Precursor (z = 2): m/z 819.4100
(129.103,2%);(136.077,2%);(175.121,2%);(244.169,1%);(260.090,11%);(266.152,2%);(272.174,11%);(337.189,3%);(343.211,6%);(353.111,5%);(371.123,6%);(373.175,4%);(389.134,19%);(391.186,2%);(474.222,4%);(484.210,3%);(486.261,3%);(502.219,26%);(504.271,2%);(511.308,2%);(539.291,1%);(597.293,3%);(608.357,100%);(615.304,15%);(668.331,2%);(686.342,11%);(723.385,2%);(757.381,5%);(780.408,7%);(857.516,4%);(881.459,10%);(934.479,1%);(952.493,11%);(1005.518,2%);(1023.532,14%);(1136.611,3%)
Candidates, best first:
  [Acetyl]-SSGDLLAATGDPPAAPR - 0.90
Modified residues: acetylation on the N-terminus
Elemental formula: C69H112N20O26
Calculated mass: 1636.8057 Da
Share of listed intensity explained: 93%
From protein: Regulator of G-protein signaling 3 (RGS3, P49796)
Protein positions: 835-851
Measured neutral mass: 1636.805 Da
Fragment assignments:
(129.103,2%) ?;(136.077,2%) ?;(175.121,2%) y1;(244.169,1%) ?;(260.090,11%) internal SGD;(266.152,2%) internal PPA;(272.174,11%) y2;(337.189,3%) internal PPAA;(343.211,6%) y3;(353.111,5%) ?;(371.123,6%) b4-H2O;(373.175,4%) internal SGDL;(389.134,19%) b4;(391.186,2%) ?;(474.222,4%) a5;(484.210,3%) b5-H2O;(486.261,3%) ?;(502.219,26%) b5;(504.271,2%) ?;(511.308,2%) y5;(539.291,1%) ?;(597.293,3%) b6-H2O;(608.357,100%) y6;(615.304,15%) b6;(668.331,2%) b7-H2O;(686.342,11%) b7;(723.385,2%) y7;(757.381,5%) b8;(780.408,7%) y8;(857.516,4%) ?;(881.459,10%) y9;(934.479,1%) y10-H2O;(952.493,11%) y10;(1005.518,2%) y11-H2O;(1023.532,14%) y11;(1136.611,3%) y12

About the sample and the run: Organism: Homo sapiens. Fragmentation | HCD.